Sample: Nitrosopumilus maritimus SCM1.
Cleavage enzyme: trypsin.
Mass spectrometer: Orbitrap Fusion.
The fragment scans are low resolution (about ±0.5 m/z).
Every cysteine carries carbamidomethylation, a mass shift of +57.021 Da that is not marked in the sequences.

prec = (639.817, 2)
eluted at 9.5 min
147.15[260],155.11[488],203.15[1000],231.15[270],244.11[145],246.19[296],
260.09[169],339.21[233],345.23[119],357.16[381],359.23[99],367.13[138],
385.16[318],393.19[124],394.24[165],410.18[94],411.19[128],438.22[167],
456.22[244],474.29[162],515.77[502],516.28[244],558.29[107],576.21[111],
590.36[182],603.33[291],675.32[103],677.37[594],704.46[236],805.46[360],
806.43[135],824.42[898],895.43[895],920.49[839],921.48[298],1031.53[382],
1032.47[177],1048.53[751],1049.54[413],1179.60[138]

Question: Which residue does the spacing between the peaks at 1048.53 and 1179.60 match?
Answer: Gap 131.07: methionine (M), residue mass 131.04.

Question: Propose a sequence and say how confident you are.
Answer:
- VMQDTTEEVVK: very strong, 99%

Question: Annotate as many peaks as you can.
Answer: 147.15 y1, 203.15 a2, 231.15 b2, 246.19 y2, 345.23 y3, 359.23 b3, 394.24 y7-H2O++, 456.22 b4-H2O, 474.29 y4 or b4, 558.29 b5-NH3, 590.36 y10++, 603.33 y5, 704.46 y6, 805.46 y7, 806.43 y7 iso1, 920.49 y8, 921.48 y8 iso1, 1031.53 y9-NH3, 1032.47 y9-NH3 iso1, 1048.53 y9, 1049.54 y9 iso1, 1179.60 y10

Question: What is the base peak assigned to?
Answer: The ion at m/z 203.15 is a2, corresponding to the first 2 residues (VM), charge 1+, minus CO.

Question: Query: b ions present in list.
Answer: b2 and b3.

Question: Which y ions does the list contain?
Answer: y1, y2, y3, y5, y6, y7, y8, y9 and y10.

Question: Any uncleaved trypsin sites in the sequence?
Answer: Zero.